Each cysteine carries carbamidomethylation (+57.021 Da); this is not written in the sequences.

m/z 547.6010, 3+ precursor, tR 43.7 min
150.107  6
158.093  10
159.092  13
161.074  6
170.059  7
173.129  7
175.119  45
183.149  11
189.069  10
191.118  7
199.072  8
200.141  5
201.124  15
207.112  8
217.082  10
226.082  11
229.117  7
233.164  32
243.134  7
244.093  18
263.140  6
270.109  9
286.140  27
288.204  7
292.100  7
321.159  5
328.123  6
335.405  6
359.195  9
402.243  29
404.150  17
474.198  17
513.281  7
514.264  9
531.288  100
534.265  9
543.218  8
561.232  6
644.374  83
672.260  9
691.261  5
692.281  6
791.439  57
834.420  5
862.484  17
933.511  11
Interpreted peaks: 175.119 y1, 288.204 y2, 402.243 y3, 531.288 y4, 644.374 y5, 791.439 y6, 862.484 y7, 933.511 y8, 244.093 b2, 158.093 y1-NH3, 513.281 y4-H2O, 514.264 y4-NH3, 226.082 b2-H2O, 474.198 b4-H2O, 561.232 b5-H2O, 691.261 b6-NH3, 199.072 int SE-H2O, 217.082 int SE, 243.134 int IE
Best hit: ENFTSEAAFIENLR (0.99)
PTMs: none
Molecular formula: C72H109N19O25
Error: -1.8 ppm
Matched intensity: 63%
Bonds covered: 9 of 13
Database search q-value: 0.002
From protein: Unconventional myosin-Ic (MYO1C, O00159)
Location: 55-68
Order not shown by the fragments: E1-N2, F3-E6

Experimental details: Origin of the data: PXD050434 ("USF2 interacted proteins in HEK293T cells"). Species of origin: Homo sapiens. Experimental condition: strain: HEK293T; material: cells; genotype: overexpression of GFP-USF2; treatment: GFP-Trap pull-down (bait GFP-USF2); extract: GFP-Trap eluate. Proteins were cut into peptides with trypsin. Precursors were fragmented using HCD; instrument: Orbitrap Exploris 240.